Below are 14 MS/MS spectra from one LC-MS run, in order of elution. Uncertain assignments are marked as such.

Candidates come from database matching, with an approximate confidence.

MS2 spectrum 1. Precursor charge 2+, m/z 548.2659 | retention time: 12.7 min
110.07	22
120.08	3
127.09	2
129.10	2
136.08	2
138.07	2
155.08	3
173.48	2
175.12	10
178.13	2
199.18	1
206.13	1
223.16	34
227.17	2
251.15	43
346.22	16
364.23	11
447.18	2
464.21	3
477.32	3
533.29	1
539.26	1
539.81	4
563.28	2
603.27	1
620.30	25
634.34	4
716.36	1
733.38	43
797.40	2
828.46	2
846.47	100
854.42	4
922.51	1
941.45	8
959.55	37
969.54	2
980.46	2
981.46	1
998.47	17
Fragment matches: 175.12 y1; 533.29 y4; 634.34 y5; 797.40 y6; 854.42 y7; 941.45 y8; 998.47 y9; 155.08 b2; 980.46 y9-H2O; 981.46 y9-NH3; 127.09 a2; 539.26 p-H2O^2; 136.08 Imm-Y
Proposed sequence: PGSGYTNIMR
Reliability: probable
Error: -0.6 ppm | Intensity explained: 13% | Cleavages seen: 7 of 9 | Precursor neutral mass: 1094.517 Da

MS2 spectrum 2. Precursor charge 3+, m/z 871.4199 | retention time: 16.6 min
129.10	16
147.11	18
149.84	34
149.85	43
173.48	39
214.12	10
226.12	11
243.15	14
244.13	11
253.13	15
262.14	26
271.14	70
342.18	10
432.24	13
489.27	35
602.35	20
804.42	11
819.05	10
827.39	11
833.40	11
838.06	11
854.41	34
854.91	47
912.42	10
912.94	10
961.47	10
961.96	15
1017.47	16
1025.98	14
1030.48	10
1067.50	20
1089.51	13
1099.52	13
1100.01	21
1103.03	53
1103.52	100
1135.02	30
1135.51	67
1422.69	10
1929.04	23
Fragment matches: 147.11 y1; 262.14 y2; 432.24 y4; 489.27 y5; 602.35 y6; 804.42 y8; 1422.69 y13; 854.41 y15^2; 961.47 y17^2; 1025.98 y18^2; 1099.52 y19^2; 1135.02 y20^2; 129.10 y1-H2O; 244.13 y2-H2O; 1017.47 y18-NH3^2; 1103.03 y20-CH4SO^2; 854.91 y15^2 iso1
Proposed sequence: VK(+114.04)AM(+15.99)EVDERPTEQYSDIGGLDK selected as M+2
Reliability: confident
Intensity explained: 39% | Cleavages seen: 12 of 21 | Precursor neutral mass: 2611.238 Da (M+2 peak)

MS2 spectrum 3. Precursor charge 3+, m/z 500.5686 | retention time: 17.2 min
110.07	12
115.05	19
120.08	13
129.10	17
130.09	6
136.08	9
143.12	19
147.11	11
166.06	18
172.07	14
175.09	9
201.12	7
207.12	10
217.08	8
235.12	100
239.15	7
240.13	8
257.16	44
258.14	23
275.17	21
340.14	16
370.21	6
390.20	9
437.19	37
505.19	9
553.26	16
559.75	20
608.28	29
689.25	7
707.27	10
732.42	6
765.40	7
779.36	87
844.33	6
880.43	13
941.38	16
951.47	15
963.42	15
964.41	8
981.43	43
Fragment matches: 765.40 y5; 880.43 y6; 951.47 y7; 217.08 b2; 553.26 b9-H2O^2; 120.08 Imm-F
Proposed sequence: TDISMADFK(+114.04)NSR selected as M+1
Reliability: likely
Precursor neutral mass: 1498.684 Da (M+1 peak)

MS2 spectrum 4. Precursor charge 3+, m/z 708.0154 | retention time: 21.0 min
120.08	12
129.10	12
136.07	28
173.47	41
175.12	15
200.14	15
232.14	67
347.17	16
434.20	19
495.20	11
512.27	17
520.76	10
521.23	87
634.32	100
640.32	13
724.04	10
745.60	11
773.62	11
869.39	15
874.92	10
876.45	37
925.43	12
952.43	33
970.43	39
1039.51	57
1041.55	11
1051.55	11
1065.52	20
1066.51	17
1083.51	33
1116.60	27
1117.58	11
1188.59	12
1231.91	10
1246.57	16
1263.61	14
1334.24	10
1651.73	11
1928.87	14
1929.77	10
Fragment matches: 175.12 y1; 232.14 y2; 347.17 y3; 434.20 y4; 521.23 y5; 634.32 y6; 876.45 y7; 1039.51 y8; 512.27 b4; 640.32 b5; 869.39 b7; 970.43 b8; 1083.51 b9; 1246.57 b10; 952.43 b8-H2O; 1065.52 b9-H2O; 200.14 a2; 495.20 int HQND; 120.08 Imm-F; 136.07 Imm-Y
Proposed sequence: NIFHQNDTIYK(+114.04)LSSN(+0.98)GR
Reliability: probable
Error: +0.2 ppm | Intensity explained: 70% | Cleavages seen: 12 of 16 | Precursor neutral mass: 2121.024 Da

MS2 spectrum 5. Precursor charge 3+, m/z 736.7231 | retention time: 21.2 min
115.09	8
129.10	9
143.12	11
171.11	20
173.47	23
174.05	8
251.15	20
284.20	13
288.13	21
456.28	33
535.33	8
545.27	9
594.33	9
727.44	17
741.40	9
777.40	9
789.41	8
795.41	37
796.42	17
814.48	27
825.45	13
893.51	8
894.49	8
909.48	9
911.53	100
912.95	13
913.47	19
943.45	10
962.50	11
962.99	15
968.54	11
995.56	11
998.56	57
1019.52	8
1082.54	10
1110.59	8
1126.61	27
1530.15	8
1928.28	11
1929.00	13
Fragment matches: 825.45 y6; 995.56 y8; 912.95 y17^2; 962.50 y18^2; 171.11 b2; 284.20 b3; 129.10 y1-H2O; 789.41 y14-H2O^2; 796.42 b9-H2O; 1929.00 b19-NH3; 143.12 a2
Proposed sequence: AVLVTGADSGFGHGLAK(+114.04)HLDK selected as M+1
Reliability: probable
Intensity explained: 20% | Cleavages seen: 5 of 20 | Precursor neutral mass: 2207.147 Da (M+1 peak)

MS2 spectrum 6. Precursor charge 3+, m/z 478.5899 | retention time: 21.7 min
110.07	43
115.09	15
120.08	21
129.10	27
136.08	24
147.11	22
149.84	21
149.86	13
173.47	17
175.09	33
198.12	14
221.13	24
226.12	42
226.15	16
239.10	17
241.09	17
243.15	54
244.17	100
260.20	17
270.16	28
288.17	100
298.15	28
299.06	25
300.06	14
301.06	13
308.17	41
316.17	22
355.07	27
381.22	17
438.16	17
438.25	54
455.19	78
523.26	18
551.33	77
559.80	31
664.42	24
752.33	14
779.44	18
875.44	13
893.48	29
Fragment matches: 147.11 y1; 244.17 y2; 381.22 y3; 438.25 y4; 551.33 y5; 664.42 y6; 779.44 y7; 893.48 y8; 559.80 y10^2; 316.17 b2; 129.10 y1-H2O; 226.15 y2-H2O; 298.15 b2-H2O; 523.26 b4-H2O; 752.33 b6-H2O; 175.09 a1; 288.17 a2; 198.12 int PQ-CO; 226.12 int PQ; 308.17 int LGH; 455.19 int PQND; 110.07 Imm-H
Proposed sequence: W(+15.99)LPQNDLLGHPK
Reliability: possible
Not ruled out: W(+15.99)IPQNDLLGHPK [unlikely]
I/L variants: identical fragment masses.
Precursor neutral mass: 1432.748 Da

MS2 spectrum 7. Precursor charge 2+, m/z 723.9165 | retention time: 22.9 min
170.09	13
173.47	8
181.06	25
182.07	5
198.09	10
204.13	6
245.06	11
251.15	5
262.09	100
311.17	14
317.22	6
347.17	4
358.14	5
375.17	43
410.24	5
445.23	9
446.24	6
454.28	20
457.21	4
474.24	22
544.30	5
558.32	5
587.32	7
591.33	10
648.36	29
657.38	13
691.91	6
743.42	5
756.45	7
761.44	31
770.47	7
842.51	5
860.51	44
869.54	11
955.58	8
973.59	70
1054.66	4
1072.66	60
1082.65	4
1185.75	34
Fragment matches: 204.13 y2; 317.22 y3; 454.28 y4; 591.33 y5; 648.36 y6; 761.44 y7; 860.51 y8; 973.59 y9; 1072.66 y10; 1185.75 y11; 262.09 b2; 375.17 b3; 474.24 b4; 587.32 b5; 198.09 b2-CH4SO; 245.06 b2-NH3; 311.17 b3-CH4SO; 358.14 b3-NH3; 410.24 b4-CH4SO; 457.21 b4-NH3; 347.17 a3; 446.24 a4; 691.91 p-CH4SO^2; 251.15 int HL; 445.23 int LGHH
Proposed sequence: NM(+15.99)IVIVLGHHLGK
Reliability: confident
Error: +0.5 ppm | Intensity explained: 81% | Cleavages seen: 10 of 12 | Precursor neutral mass: 1445.818 Da

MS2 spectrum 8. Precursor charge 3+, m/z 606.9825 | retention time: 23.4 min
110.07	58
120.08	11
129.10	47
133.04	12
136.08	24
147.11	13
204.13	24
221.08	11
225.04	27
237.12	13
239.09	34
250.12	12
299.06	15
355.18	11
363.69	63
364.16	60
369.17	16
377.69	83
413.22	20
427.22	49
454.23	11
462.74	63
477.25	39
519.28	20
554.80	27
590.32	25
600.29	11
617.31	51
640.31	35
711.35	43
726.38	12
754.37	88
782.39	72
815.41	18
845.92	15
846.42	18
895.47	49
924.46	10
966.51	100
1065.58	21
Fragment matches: 147.11 y1; 204.13 y2; 477.25 y4; 640.31 y5; 711.35 y6; 782.39 y7; 895.47 y8; 966.51 y9; 1065.58 y10; 845.92 y16^2; 617.31 b6; 754.37 b7; 377.69 b7^2; 427.22 b8^2; 462.74 b9^2; 519.28 b10^2; 554.80 b11^2; 590.32 b12^2; 129.10 y1-H2O; 369.17 b7-NH3^2; 454.23 b9-NH3^2; 110.07 Imm-H; 133.04 Imm-C(cam); 136.08 Imm-Y; 846.42 y16^2 iso1
Proposed sequence: KGVTAC(+57.02)HVALAAYLC(+57.02)GK
Reliability: confident
Error: -1.3 ppm | Intensity explained: 75% | Cleavages seen: 11 of 16 | Precursor neutral mass: 1817.926 Da

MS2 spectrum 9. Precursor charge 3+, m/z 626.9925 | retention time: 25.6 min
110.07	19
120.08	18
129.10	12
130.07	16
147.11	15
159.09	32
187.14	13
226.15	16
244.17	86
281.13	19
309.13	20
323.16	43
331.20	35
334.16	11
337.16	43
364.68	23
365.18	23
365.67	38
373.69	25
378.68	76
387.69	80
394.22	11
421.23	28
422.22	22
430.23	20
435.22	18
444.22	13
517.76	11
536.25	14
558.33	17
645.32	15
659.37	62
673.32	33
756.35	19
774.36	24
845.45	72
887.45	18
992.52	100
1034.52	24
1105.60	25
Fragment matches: 147.11 y1; 244.17 y2; 331.20 y3; 558.33 y5; 659.37 y6; 845.45 y7; 992.52 y8; 1105.60 y9; 309.13 b4; 422.22 b5; 536.25 b6; 673.32 b7; 337.16 b7^2; 774.36 b8; 387.69 b8^2; 887.45 b9; 444.22 b9^2; 1034.52 b10; 517.76 b10^2; 129.10 y1-H2O; 226.15 y2-H2O; 756.35 b8-H2O; 378.68 b8-H2O^2; 435.22 b9-H2O^2; 281.13 a4; 394.22 a5; 645.32 a7; 334.16 int FW; 110.07 Imm-H; 120.08 Imm-F; 159.09 Imm-W
Proposed sequence: GGGHINHTIFWTNLSPK
Reliability: confident
Error: +1.1 ppm | Intensity explained: 81% | Cleavages seen: 12 of 16 | Precursor neutral mass: 1877.956 Da

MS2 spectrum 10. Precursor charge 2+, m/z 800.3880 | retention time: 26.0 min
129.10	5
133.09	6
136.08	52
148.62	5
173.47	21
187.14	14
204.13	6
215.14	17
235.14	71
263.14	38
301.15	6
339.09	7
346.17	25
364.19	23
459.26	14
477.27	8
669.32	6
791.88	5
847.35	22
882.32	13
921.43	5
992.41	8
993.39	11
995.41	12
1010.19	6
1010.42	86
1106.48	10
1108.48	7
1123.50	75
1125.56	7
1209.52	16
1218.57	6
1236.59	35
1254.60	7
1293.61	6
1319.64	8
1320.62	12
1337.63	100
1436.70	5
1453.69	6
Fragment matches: 204.13 y2; 847.35 y7; 1010.42 y8; 1123.50 y9; 1236.59 y10; 1337.63 y11; 669.32 y11^2; 1436.70 y12; 263.14 b2; 364.19 b3; 477.27 b4; 129.10 y1-H2O; 301.15 y3-NH3; 992.41 y8-H2O; 993.39 y8-NH3; 1106.48 y9-NH3; 1218.57 y10-H2O; 346.17 b3-H2O; 459.26 b4-H2O; 235.14 a2; 791.88 p-NH3^2; 187.14 int TL-CO; 215.14 int TL; 136.08 Imm-Y
Proposed sequence: YVTLIYTNYENGK plus a sodium ion in place of a proton (+21.982 Da), site not determined
Reliability: probable
Precursor neutral mass: 1598.761 Da

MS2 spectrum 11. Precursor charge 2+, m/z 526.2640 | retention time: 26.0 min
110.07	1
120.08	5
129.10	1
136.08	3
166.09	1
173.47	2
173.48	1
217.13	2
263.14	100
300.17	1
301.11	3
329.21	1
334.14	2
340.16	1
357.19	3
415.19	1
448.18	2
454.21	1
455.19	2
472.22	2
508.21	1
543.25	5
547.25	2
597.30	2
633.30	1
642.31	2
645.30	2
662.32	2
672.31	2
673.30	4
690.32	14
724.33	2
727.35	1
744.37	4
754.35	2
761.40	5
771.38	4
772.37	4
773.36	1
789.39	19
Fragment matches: 166.09 y1; 263.14 y2; 357.19 b2; 472.22 b3; 543.25 b4; 690.32 b5; 789.39 b6; 340.16 b2-NH3; 454.21 b3-H2O; 455.19 b3-NH3; 672.31 b5-H2O; 673.30 b5-NH3; 771.38 b6-H2O; 772.37 b6-NH3; 761.40 a6; 301.11 int NDA; 334.14 int DAF; 120.08 Imm-F
Proposed sequence: K(+114.04)NDAFVPF
Reliability: confident
Error: +0.0 ppm | Intensity explained: 82% | Cleavages seen: 6 of 7 | Precursor neutral mass: 1050.513 Da

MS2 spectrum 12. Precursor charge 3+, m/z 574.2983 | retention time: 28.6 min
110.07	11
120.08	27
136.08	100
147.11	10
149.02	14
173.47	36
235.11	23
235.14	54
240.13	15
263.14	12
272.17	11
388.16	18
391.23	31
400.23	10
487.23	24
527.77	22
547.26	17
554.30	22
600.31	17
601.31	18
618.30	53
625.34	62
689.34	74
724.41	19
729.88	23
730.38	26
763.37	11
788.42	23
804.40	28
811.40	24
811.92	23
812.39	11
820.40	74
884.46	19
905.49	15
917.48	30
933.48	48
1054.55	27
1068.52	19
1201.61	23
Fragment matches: -
Proposed sequence: no reliable match
Precursor neutral mass: 1719.873 Da

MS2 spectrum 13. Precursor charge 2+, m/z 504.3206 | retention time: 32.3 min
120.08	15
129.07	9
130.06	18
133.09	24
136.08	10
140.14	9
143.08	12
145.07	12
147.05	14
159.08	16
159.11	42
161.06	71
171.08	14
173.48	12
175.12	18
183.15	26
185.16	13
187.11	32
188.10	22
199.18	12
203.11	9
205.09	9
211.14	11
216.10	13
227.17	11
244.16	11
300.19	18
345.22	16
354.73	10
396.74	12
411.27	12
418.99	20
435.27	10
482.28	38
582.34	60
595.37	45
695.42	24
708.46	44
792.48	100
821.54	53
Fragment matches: 175.12 y1; 345.22 y3; 482.28 y4; 595.37 y5; 708.46 y6; 354.73 y6^2; 821.54 y7; 411.27 y7^2; 187.11 b2; 300.19 b3; 159.11 a2
Proposed sequence: SVLLLHGIR
Reliability: confident
Error: -2.1 ppm | Intensity explained: 35% | Cleavages seen: 6 of 8 | Precursor neutral mass: 1006.627 Da

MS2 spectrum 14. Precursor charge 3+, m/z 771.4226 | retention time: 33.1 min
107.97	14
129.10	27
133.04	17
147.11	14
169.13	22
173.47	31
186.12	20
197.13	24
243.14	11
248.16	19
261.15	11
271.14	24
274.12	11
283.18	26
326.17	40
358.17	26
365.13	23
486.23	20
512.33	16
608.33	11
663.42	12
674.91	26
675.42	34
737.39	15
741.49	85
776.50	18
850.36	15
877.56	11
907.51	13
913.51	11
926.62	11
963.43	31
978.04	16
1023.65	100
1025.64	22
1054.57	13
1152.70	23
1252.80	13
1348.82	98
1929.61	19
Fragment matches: 147.11 y1; 248.16 y2; 741.49 y7; 1023.65 y10; 512.33 y10^2; 1152.70 y11; 1348.82 y13; 674.91 y13^2; 913.51 y17^2; 358.17 b2; 486.23 b3; 850.36 b6; 963.43 b7; 129.10 y1-H2O; 169.13 int PV-CO; 186.12 int GK; 197.13 int PV; 274.12 int C(+57.02)I; 283.18 int PGK; 326.17 int PVE; 365.13 int GFC(+57.02); 133.04 Imm-C(cam); 675.42 y13^2 iso1
Proposed sequence: DK(+114.04)QGFC(+57.02)IPVEPGKPGLLLTK selected as M+1
Reliability: probable
Intensity explained: 73% | Cleavages seen: 9 of 19 | Precursor neutral mass: 2311.246 Da (M+1 peak)

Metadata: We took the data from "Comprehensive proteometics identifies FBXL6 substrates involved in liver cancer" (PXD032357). Source organism: Mus musculus. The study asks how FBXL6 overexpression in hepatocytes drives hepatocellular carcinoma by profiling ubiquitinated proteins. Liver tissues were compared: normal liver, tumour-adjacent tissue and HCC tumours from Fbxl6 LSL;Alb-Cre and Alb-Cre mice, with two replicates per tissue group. Conditions of this sample: material: liver tissue; health: normal tissue. Cleavage enzyme: trypsin. MS2 spectra: HCD, acquired on Orbitrap Fusion.